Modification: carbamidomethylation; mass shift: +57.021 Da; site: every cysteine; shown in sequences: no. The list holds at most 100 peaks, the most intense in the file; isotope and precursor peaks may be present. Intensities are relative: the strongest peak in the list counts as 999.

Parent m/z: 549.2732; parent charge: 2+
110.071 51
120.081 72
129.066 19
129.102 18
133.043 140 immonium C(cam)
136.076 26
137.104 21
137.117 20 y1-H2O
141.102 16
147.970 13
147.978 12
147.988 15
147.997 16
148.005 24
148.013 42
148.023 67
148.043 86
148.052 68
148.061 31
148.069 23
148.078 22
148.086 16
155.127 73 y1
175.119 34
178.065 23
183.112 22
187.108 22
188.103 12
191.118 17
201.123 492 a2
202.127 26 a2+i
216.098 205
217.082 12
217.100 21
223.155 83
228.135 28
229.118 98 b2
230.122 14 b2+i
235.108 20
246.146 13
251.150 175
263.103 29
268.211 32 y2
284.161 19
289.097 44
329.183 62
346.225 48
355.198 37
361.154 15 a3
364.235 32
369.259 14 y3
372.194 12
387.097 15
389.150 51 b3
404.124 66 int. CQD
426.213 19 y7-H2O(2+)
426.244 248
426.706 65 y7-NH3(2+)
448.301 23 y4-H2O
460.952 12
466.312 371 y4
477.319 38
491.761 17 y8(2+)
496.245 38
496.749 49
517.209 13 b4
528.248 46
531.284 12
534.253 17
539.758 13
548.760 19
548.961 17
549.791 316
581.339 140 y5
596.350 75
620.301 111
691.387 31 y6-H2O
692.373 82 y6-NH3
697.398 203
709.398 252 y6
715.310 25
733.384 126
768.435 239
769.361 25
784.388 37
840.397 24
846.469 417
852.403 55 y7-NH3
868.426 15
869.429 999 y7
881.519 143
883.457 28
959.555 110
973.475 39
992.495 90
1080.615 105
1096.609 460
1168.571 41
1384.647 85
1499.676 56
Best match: DLCQDPTIK(+8) [99%]
Modifications: a heavy SILAC label on K9 | Theoretical neutral mass: 1096.5314 Da | Precursor mass error: +0.4 ppm | Explained intensity: 39% | Cleavages seen: 8 of 8 | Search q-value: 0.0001 | Source protein: ADP-ribosyl cyclase/cyclic ADP-ribose hydrolase 1 (CD38, P28907) | Residues: 252-260 | Species: Homo sapiens | Measured neutral mass: 1096.532 Da | Stretches of unproven order: none

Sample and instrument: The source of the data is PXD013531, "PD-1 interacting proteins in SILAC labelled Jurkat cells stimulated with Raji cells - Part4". In terms of species, the sample is from Homo sapiens. Sample details: strain: Jurkat T cells with heavy-labelled Raji B cells; material: PD-1-OST affinity-purified complexes from cell lysate; extract: Strep-Tactin affinity purification. The digest was prepared with trypsin. Mass spectrometer: Orbitrap Fusion Lumos. Peaks come from MaxQuant's processed lists, in which most multiply charged fragments are given as 1+.